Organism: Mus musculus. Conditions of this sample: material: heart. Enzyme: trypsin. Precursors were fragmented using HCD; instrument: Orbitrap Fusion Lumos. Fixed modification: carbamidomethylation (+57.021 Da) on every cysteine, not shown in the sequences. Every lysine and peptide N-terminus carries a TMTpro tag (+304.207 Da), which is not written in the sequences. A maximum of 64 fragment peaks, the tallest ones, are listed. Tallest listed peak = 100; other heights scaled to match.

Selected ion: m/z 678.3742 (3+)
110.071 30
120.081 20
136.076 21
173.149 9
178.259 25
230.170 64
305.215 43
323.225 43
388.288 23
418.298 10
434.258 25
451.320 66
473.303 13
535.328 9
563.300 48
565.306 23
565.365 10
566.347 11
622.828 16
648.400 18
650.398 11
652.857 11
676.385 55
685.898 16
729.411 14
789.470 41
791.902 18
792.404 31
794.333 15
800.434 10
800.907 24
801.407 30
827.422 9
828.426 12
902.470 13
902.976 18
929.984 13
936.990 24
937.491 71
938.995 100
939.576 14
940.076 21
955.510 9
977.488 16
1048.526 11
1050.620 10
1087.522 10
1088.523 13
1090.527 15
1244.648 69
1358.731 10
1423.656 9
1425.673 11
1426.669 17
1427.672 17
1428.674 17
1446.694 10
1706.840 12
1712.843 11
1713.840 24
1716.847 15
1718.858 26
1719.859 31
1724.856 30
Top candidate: EEIIPVAPEYDK with a sodium ion in place of a proton (+21.982 Da) (unlocalised) (confidence 90%)
Taxon: Mus musculus
Neutral mass: 2032.101 Da
Annotation: 136.076: immonium Y | 305.215: whole tag | 434.258: b_1 | 451.320: y_1 | 563.300: b_2 | 566.347: y_2 | 622.828: y_8^2 | 676.385: b_3 | 729.411: y_3 | 789.470: b_4 | 800.434: y_11^2 | 977.488: y_5 | 1048.526: y_6 | 1244.648: y_8